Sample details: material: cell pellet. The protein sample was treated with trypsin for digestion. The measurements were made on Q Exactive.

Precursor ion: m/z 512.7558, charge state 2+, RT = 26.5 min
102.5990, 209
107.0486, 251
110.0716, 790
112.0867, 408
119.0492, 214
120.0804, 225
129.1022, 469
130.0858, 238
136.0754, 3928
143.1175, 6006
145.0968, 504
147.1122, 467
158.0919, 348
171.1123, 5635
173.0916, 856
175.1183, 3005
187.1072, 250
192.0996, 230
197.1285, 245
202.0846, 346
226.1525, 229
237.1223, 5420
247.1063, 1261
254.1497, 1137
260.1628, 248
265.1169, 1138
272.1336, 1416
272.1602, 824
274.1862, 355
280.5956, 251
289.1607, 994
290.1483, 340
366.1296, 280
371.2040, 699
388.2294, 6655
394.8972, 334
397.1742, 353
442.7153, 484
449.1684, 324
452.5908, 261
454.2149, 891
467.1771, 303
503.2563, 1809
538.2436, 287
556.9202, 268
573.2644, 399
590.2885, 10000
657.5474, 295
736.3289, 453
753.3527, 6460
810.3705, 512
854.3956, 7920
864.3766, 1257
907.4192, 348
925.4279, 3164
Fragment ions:
112.0867: R-NH3 immonium
136.0754: Y immonium
143.1175: a2
145.0968: AT-CO internal
158.0919: y1-NH3
171.1123: b2
173.0916: AT internal
175.1183: y1
237.1223: TY-CO internal
247.1063: TY-H2O internal
254.1497: b3-H2O
265.1169: TY internal
272.1336: y2-NH3
272.1602: b3
289.1607: y2
366.1296: YSD internal
371.2040: y3-NH3
388.2294: y3
454.2149: y8-H2O++
467.1771: TYSD internal
503.2563: y4
573.2644: y5-NH3
590.2885: y5
736.3289: y6-NH3
753.3527: y6
854.3956: y7
907.4192: y8-H2O
925.4279: y8
ID: VATYSDVNR 0.99
Modifications: none | Chemical formula: C43H69N13O16 | Mass error: -1.4 ppm | Matched intensity: 88% | Bond coverage: 8 of 8 | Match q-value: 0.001 | Protein: S-adenosyl-l-methionine hydroxide adenosyltransferase C-terminal domain-containing protein (HMPREF9195_00383, A0AA87TH62) | Measured neutral mass: 1023.497 Da | Cleavage: one end was not made by the enzyme | Residues whose order the peaks leave open: none